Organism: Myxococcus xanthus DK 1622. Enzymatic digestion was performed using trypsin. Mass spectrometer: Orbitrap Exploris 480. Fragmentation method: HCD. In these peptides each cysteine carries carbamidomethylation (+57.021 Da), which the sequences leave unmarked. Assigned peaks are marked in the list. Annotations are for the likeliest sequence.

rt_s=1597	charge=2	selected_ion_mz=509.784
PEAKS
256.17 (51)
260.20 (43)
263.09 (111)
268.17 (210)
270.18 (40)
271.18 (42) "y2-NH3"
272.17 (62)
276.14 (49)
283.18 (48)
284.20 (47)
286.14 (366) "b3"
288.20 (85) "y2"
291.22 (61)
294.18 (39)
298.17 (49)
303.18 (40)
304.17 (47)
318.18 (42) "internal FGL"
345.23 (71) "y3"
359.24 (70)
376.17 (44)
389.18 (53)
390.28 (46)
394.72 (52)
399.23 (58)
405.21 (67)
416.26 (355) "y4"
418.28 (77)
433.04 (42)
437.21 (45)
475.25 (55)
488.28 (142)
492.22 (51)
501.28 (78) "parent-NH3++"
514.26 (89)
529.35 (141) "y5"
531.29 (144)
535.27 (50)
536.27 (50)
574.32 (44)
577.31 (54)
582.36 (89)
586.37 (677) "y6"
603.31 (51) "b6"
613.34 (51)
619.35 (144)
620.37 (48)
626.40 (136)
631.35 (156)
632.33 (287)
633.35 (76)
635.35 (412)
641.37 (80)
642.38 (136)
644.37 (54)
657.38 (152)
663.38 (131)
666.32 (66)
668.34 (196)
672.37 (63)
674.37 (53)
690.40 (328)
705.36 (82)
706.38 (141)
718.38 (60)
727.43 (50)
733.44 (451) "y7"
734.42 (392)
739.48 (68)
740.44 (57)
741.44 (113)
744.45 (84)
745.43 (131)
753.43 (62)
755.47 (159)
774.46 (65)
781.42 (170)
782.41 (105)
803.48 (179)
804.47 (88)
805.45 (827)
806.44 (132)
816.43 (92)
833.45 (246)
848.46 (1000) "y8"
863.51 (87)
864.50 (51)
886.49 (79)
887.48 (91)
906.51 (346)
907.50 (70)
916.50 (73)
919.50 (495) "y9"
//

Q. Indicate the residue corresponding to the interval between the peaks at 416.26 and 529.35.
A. gap=113.09; residue=leucine or isoleucine (L/I); residue mass=113.08

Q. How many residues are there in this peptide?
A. The peptide has 10 residues.

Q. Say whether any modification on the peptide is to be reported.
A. No, none.

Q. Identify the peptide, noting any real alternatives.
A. VADFGLAGIR 0.90
Probable second peptide in the scan: ITAVFEAIR (2+, m/z 510.30): 359.24: y3, 635.35: y5, 734.42: y6, 805.45: y7, 906.51: y8